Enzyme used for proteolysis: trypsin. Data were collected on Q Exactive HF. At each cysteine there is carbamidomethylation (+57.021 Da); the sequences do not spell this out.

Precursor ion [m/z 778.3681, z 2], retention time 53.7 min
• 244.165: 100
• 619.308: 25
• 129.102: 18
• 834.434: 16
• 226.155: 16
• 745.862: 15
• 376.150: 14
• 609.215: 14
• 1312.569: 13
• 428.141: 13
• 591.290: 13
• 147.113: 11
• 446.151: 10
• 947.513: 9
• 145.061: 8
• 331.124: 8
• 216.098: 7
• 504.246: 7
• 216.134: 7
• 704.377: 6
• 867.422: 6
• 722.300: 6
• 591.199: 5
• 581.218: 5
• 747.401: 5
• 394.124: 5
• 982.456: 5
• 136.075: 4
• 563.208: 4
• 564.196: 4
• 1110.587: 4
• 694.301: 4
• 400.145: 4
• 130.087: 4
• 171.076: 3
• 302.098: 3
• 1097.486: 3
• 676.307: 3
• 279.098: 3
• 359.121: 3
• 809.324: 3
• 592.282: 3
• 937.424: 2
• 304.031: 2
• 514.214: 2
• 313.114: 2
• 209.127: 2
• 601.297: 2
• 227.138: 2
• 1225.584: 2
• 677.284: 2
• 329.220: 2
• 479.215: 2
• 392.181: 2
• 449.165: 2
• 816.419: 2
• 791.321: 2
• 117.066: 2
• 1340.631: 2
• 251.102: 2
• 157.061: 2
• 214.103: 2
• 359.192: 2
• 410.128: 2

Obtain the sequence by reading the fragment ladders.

The 2+ precursor at m/z 778.3681 corresponds to a neutral mass of 1554.722 Da.

y series (read from the C-terminus; start 19.018, water plus a proton):
y1 147.113: +128.095 = K
y2 244.165: +97.052 = P
y3 359.192: +115.027 = D
y5 619.308: +260.116 = possibly L/I + M(+15.99), or P + Y (order not shown)
y6 747.401: +128.093 = K
y7 834.434: +87.033 = S
y8 947.513: +113.079 = L/I
y9 1110.587: +163.074 = Y
y11 1340.631: +230.044 = perhaps D + D
Remainder from the last y ion to MH+: 215.10 = possibly N + T, or Q + S (order not shown)

b series, read from the N-terminus, starting from a proton (1.007):
b2 145.061: +144.054 = possibly G + S (order not shown)
b3 216.098: +71.037 = A
b4 331.124: +115.026 = D
b5 446.151: +115.027 = D
b6 609.215: +163.064 = Y
b7 722.300: +113.085 = L/I
b8 809.324: +87.024 = S
b9 937.424: +128.100 = K
b? 1312.569: +375.145 = an unresolved gap
Final b -> MH+ less water: 225.15 = possibly K + P (order not shown)

Combined: {144.054}ADDYLSK{260.116}DPK. These steps give only the mass of each gap. Mass does not tell L from I, so L stands for either.

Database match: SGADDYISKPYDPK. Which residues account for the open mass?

The gap of 144.054 is SG, calculated 144.053.
The gap of 260.116 is PY, calculated 260.116.
Its calculated mass is 1554.720 Da, and the precursor gives 1554.722.

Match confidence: confident, 99%
Fragment ions:
117.066	a(2)
129.102	y(1)-H2O
130.087	y(1)-NH3
136.075	Imm-Y
145.061	b(2)
147.113	y(1)
216.098	b(3)
216.134	SK internal
226.155	y(2)-H2O
227.138	y(2)-NH3
244.165	y(2)
251.102	DY-CO internal
279.098	DY internal
302.098	ADD internal
313.114	b(4)-H2O
329.220	ISK internal
331.124	b(4)
359.121	GADD internal
359.192	y(3)
376.150	PYD internal
392.181	DYI internal
394.124	DDY internal
428.141	b(5)-H2O
446.151	b(5)
479.215	DYIS internal
504.246	y(4)-H2O
581.218	a(6)
591.199	b(6)-H2O
601.297	y(5)-H2O
609.215	b(6)
619.308	y(5)
694.301	a(7)
722.300	b(7)
747.401	y(6)
791.321	b(8)-H2O
809.324	b(8)
816.419	y(7)-H2O
834.434	y(7)
937.424	b(9)
947.513	y(8)
1110.587	y(9)
1312.569	b(12)
1340.631	y(11)